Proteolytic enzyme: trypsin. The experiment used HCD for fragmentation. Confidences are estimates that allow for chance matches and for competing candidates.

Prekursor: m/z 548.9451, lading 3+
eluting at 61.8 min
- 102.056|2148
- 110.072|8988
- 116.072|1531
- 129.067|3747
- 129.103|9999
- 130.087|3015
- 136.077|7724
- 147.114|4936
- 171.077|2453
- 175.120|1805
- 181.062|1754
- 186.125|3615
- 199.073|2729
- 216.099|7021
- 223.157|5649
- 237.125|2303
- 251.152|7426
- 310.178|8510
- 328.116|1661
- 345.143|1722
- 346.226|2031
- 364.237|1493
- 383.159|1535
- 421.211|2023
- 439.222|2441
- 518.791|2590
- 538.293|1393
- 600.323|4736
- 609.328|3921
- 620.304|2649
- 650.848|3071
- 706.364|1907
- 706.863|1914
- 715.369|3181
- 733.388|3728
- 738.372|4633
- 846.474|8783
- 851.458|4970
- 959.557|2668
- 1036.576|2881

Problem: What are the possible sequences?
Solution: TNETYGKLEAVQ(+0.98)YK
Reliability: 0.99

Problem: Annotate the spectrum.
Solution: Imm-E at 102.056; y1-H2O at 129.103; y1-NH3 at 130.087; Imm-Y at 136.077; y1 at 147.114; internal-GK at 186.125; b2-NH3 at 199.073; b2 at 216.099; y2 at 310.178; b3-NH3 at 328.116; b3 at 345.143; y3-H2O at 421.211; y3 at 439.222; y9^2+ at 518.791; y4 at 538.293; y10^2+ at 600.323; y5 at 609.328; y11^2+ at 650.848; y12-H2O^2+ at 706.364; y12-H2O^2+ M+1 at 706.863; y12^2+ at 715.369; y6 at 738.372; y7 at 851.458; y9 at 1036.576

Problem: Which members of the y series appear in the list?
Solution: y1, y2, y3, y4, y5, y6, y7, y9, y10, y11 and y12.

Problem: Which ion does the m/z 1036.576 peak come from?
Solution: mz=1036.576; ion=y9; description=the last 9 residues (GKLEAVQYK), charge 1+

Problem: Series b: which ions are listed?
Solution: b2 and b3.